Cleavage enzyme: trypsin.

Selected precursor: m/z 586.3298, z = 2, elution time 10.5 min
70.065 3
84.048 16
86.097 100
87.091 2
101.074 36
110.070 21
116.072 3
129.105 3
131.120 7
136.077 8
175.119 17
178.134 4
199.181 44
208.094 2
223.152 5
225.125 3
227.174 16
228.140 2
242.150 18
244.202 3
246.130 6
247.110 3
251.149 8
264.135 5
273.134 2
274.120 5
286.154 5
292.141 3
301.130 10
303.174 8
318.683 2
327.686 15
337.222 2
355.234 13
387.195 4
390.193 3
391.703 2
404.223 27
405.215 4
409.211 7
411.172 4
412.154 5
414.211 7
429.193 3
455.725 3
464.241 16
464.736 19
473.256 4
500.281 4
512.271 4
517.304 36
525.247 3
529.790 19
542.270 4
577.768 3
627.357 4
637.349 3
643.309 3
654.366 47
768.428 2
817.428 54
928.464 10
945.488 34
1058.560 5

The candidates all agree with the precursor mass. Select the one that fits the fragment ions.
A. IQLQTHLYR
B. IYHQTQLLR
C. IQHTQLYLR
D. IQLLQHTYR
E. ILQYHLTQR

E - ILQYHLTQR. Compare the matched b and y ions: 7 for A, 6 for B, 4 for C, 7 for D and 15 for E.

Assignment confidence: 99%
Peak identities: y1 at 175.119, y2 at 303.174, y3 at 404.223, y4 at 517.304, y5 at 654.366, y5^2 at 327.686, y6 at 817.428, y6^2 at 409.211, y7 at 945.488, y7^2 at 473.256, y8 at 1058.560, y8^2 at 529.790, b2 at 227.174, b3 at 355.234, b6 at 768.428, y2-NH3 at 286.154, y3-NH3 at 387.195, y5-H2O^2 at 318.683, y7-NH3 at 928.464, y7-H2O^2 at 464.241, y7-NH3^2 at 464.736, b3-H2O at 337.222, b4-H2O at 500.281, b5-H2O at 637.349, a2 at 199.181, internal HL-CO at 223.152, internal LQ at 242.150, internal HL at 251.149, internal YH-CO at 273.134, internal YH at 301.130, internal LQY at 405.215, internal YHL at 414.211, internal LQYH at 542.270, imm. L/I at 86.097, imm. H at 110.070, imm. Y at 136.077